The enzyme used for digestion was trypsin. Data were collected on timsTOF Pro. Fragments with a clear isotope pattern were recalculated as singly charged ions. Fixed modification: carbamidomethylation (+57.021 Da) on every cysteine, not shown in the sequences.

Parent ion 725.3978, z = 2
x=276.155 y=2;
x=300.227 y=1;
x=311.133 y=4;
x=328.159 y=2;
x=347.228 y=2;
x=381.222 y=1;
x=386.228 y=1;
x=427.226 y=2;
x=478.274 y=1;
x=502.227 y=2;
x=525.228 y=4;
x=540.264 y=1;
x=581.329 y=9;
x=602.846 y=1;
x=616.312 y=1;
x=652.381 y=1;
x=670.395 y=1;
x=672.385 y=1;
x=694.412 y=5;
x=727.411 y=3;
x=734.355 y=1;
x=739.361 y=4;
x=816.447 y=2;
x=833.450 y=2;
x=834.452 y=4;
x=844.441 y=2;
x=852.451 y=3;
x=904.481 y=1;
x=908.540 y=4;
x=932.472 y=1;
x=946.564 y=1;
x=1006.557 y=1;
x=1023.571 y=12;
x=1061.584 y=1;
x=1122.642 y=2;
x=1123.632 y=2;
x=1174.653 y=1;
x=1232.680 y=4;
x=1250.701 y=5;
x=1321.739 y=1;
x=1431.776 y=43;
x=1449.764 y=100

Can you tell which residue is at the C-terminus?
Lysine [K].

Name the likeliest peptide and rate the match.
1. QAQVDK[hydroxyisobutyryl]LYASLK (confidence 90%)

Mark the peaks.
b3-NH3 = 311.133; b3 = 328.159; y3 = 347.228; b4 = 427.226; b5-NH3 = 525.228; y5 = 581.329; y6 = 694.412; b6-NH3 = 739.361; b7-NH3 = 852.451; y7 = 908.540; y8-NH3 = 1006.557; y8 = 1023.571; y9 = 1122.642; y10-H2O = 1232.680; y10 = 1250.701; y11 = 1321.739

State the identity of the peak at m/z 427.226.
At m/z 427.226: b4, corresponding to the first 4 residues (QAQV), charge 1+.